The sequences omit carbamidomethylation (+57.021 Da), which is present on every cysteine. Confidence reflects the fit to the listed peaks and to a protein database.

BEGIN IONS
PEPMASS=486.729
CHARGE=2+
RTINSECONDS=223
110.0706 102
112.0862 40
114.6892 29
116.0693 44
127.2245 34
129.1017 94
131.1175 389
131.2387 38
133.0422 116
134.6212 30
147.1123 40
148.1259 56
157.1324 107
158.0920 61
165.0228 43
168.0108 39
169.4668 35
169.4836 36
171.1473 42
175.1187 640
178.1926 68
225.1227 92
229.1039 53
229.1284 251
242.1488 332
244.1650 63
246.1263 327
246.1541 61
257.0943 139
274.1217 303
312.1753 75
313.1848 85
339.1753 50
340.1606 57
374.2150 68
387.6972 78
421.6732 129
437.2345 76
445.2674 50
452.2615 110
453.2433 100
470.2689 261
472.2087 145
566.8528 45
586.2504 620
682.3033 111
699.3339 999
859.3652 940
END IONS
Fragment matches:
175.1187,y_1
312.1753,y_2
472.2087,y_3
586.2504,y_4
699.3339,y_5
859.3652,y_6
274.1217,b_2
158.0920,y_1-NH3
682.3033,y_5-NH3
421.6732,y_6-NH3++
246.1263,a_2
110.0706,imm. H
112.0862,imm. R-NH3
133.0422,imm. C(cam)
Proposed peptide: LCLNCHR (prob. 0.99)
Mods: only the fixed ones
Monoisotopic mass: 971.4429 Da
Share of listed intensity explained: 60%
Bonds covered: 6 of 6
Precursor neutral mass: 971.443 Da
Stretches of unproven order: none

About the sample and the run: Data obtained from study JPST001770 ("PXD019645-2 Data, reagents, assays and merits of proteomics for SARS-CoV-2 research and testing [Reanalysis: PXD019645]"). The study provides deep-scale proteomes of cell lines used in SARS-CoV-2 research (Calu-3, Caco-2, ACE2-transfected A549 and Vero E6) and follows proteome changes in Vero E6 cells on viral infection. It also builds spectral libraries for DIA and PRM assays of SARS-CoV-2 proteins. Protease used: trypsin. Data acquired on Orbitrap Fusion Lumos.